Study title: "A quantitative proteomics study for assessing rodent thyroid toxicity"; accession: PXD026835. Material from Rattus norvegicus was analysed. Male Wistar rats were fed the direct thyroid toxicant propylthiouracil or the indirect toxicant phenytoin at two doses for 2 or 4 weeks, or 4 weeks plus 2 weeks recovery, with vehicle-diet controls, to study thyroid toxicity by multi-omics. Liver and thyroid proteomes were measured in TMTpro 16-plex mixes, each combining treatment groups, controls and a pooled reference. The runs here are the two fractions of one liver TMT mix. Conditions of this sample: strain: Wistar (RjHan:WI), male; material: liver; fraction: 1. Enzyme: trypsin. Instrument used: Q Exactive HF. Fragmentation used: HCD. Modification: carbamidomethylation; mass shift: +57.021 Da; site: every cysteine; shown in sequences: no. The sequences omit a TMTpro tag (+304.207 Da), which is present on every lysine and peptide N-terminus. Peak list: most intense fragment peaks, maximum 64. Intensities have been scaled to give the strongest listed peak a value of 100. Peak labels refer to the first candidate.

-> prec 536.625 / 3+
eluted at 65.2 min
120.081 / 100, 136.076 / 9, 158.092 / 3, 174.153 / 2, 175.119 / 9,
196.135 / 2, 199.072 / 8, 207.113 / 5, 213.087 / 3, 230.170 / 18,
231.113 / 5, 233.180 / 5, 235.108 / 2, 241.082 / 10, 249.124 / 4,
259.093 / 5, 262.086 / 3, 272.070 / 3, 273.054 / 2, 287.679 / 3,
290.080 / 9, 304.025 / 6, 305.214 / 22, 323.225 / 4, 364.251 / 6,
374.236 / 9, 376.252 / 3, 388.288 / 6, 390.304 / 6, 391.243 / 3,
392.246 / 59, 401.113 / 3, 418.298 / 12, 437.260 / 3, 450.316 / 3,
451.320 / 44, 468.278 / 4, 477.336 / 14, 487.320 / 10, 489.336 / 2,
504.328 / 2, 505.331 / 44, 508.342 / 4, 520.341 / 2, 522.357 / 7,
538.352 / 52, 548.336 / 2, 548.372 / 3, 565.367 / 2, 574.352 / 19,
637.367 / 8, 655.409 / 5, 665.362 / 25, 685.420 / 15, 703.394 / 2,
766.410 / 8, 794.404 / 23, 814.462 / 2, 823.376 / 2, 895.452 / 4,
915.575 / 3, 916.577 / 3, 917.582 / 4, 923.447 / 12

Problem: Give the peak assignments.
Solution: 120.081 (imm. F) | 207.113 (int(FS-CO)) | 235.108 (int(FS)) | 241.082 (int(EE-H2O)) | 259.093 (int(EE)) | 262.086 (int(CE-CO)) | 272.070 (int(CE-H2O)) | 290.080 (int(CE)) | 305.214 (whole tag) | 364.251 (a1+) | 392.246 (b1+) | 451.320 (y1+) | 477.336 (a2+) | 487.320 (b2-H2O+) | 505.331 (b2+) | 520.341 (y2-H2O+) | 538.352 (y2+) | 637.367 (a3+) | 665.362 (b3+) | 685.420 (y3+) | 766.410 (a4+) | 794.404 (b4+) | 814.462 (y4+) | 895.452 (a5+) | 923.447 (b5+)

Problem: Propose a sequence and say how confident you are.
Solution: SICEEFSK (secure)

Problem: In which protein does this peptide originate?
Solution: Alpha-1-macroglobulin (A1m, Q63041), residues 284 to 291; the same sequence is also encoded elsewhere (other genes: 1).

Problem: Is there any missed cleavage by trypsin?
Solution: There are none.

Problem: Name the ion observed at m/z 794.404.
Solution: At m/z 794.404: b4+, corresponding to the first 4 residues (SICE), charge 1+.

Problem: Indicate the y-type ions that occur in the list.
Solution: y1, y2, y3 and y4.